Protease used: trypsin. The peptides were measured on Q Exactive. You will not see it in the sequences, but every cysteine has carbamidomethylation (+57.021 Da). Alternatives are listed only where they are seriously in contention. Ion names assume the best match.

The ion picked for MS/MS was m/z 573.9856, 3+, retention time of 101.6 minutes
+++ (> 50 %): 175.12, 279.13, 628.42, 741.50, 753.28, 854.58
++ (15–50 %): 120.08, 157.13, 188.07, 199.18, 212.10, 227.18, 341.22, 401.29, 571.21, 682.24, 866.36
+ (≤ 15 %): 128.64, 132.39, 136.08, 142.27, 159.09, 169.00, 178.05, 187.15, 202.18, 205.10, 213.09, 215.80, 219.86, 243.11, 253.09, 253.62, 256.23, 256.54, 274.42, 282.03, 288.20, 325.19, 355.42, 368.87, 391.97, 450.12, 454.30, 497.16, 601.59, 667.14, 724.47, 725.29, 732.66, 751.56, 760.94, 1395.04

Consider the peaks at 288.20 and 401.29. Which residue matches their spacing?
The peaks are 113.09 apart, matching leucine or isoleucine (L/I) with residue mass 113.08.

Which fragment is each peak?
y1+ +R: 175.12
y2+ +L: 288.20
y3+ +L: 401.29
y5+ +NL: 628.42
y6+ +L: 741.50
y7+ +L: 854.58
b2+ +HD: 253.09
b4+ +DE: 497.16
b6+ +GQ: 682.24
b7+ +A: 753.28
b8+ +I: 866.36
y6-NH3+: 724.47
a7+: 725.29
int(IL-CO): 199.18
int(IL): 227.18
int(LLN): 341.22
int(ILLN): 454.30

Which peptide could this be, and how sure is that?
#1 HDDEGQAILLNLLLR (confident)

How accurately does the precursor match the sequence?
We calculate m/z 573.9845, so the error is +2.0 ppm.

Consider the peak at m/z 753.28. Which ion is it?
The ion b7+ accounts for m/z 753.28: the first 7 residues (HDDEGQA), charge 1+.